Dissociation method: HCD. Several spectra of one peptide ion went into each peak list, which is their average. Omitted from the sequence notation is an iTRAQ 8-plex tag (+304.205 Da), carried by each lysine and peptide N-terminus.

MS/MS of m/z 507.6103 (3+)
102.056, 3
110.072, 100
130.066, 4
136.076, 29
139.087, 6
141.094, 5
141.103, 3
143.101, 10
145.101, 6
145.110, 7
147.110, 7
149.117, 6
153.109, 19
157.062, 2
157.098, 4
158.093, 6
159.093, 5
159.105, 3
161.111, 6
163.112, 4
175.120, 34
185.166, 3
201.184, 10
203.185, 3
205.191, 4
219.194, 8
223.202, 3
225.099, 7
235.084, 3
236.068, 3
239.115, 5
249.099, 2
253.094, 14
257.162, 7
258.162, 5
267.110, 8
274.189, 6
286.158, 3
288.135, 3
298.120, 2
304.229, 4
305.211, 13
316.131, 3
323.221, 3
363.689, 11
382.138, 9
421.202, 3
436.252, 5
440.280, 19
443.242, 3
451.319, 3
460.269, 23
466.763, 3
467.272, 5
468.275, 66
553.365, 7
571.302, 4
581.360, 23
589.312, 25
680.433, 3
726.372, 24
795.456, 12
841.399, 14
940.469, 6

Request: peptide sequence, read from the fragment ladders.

Given a precursor m/z of 507.6103 and a charge of 3+, the neutral mass equals 1519.809 Da.

Stepping through the y ions from the C-terminus, beginning from water plus a proton (19.018):
y1 175.120: +156.102 = R
y2 274.189: +99.069 = V
y3 460.269: +186.080 = W
y4 589.312: +129.043 = E
y5 726.372: +137.060 = H
y6 841.399: +115.027 = D
y7 940.469: +99.070 = V
Interval from the last y ion to the full peptide (MH+): 580.35 = perhaps L/I + Y, after taking off the terminal +304.21 (order unknown)

Reading the b ions from the N-terminus, with a proton (1.007) as the start:
b1 468.275: +467.268 = Y with the terminal +304.21
b2 581.360: +113.085 = L/I
b3 680.433: +99.073 = V
b4 795.456: +115.023 = D

The match is YLVDHEWVR (calculated mass 1519.809 Da). The steps do not tell L from I, so the letters chosen there are not shown by the ladders.

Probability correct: 99%
Labelled peaks:
  102.056 immonium E
  110.072 immonium H
  136.076 immonium Y
  158.093 y1-17
  159.093 immonium W
  175.120 y1
  225.099 internal DH-28
  239.115 internal HE-28
  249.099 internal HE-18
  253.094 internal DH
  257.162 y2-17
  267.110 internal HE
  274.189 y2
  286.158 y4-18^2
  288.135 internal EW-28
  298.120 internal EW-18
  305.211 whole tag
  316.131 internal EW
  363.689 y5^2
  382.138 internal DHE
  421.202 y6^2
  440.280 a1
  443.242 y3-17
  460.269 y3
  466.763 b5^2
  468.275 b1
  553.365 a2
  571.302 y4-18
  581.360 b2
  589.312 y4
  680.433 b3
  726.372 y5
  795.456 b4
  841.399 y6
  940.469 y7